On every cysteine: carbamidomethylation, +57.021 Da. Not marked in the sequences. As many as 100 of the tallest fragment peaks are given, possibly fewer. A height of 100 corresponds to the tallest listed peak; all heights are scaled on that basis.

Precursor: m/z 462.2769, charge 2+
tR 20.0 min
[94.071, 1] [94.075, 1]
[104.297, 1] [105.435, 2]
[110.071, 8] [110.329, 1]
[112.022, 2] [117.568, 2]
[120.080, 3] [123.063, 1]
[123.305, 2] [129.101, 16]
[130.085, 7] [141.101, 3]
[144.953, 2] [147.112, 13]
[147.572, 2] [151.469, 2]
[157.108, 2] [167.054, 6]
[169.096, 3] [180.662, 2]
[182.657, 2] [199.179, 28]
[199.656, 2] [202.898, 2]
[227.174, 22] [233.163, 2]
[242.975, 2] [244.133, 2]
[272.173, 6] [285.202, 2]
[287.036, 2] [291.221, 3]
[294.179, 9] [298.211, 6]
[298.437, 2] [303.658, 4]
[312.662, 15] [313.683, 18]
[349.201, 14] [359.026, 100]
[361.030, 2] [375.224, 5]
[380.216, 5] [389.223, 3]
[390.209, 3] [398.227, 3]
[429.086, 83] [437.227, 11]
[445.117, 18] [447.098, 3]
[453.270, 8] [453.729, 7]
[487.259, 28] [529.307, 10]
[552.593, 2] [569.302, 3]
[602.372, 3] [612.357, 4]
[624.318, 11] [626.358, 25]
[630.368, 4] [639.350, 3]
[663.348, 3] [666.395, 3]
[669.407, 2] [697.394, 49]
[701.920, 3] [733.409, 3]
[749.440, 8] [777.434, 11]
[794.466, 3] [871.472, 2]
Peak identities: {"120.080": "immonium F", "129.101": "y_1-H2O", "130.085": "y_1-NH3", "147.112": "y_1", "285.202": "b_2", "294.179": "y_2", "375.224": "y_6-H2O²⁺", "380.216": "b_6-H2O²⁺", "389.223": "b_6²⁺", "453.270": "p-H2O²⁺", "602.372": "a_5", "612.357": "b_5-H2O", "630.368": "b_5", "639.350": "y_5", "749.440": "y_6-H2O", "777.434": "b_6"}
Proposed peptides:
1. RKPFTFK (tentative)

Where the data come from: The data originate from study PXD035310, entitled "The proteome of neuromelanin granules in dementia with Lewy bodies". The sample derives from Homo sapiens. Digested with trypsin. Instrument: Orbitrap Fusion Lumos (fragmentation by HCD).